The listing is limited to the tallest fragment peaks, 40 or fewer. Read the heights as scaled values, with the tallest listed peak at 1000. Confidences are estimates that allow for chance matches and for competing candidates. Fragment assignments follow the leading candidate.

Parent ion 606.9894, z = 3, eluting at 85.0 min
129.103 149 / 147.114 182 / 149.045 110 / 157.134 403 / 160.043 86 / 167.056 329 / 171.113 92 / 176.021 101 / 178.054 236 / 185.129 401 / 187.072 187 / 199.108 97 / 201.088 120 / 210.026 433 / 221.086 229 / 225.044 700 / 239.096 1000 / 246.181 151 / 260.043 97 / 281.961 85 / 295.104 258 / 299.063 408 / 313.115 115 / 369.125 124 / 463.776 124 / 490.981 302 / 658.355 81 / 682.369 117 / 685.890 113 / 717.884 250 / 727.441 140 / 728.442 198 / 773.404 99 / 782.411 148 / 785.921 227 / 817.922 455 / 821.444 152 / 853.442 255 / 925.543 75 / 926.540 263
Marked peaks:
* 129.103 = y_1-H2O
* 147.114 = y_1
* 157.134 = a_2
* 185.129 = b_2
* 246.181 = y_2
* 682.369 = y_12²⁺
* 717.884 = y_13²⁺
* 773.404 = y_14-H2O²⁺
* 782.411 = y_14²⁺
* 785.921 = y_15-CH4SO²⁺
* 817.922 = y_15²⁺
* 821.444 = y_16-CH4SO²⁺
* 853.442 = y_16²⁺
Likeliest peptide: LAAEAGM[+15.9949]DKLSLEEVVK - 90%
PTMs: oxidation on M7
Calculated monoisotopic mass: 1817.9445 Da
Share of listed intensity explained: 33%
Neutral mass: 1817.946 Da
Order not fixed by the main ion series: G6-V15

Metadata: Digestion protease: trypsin. Mass spectrometer: Q Exactive.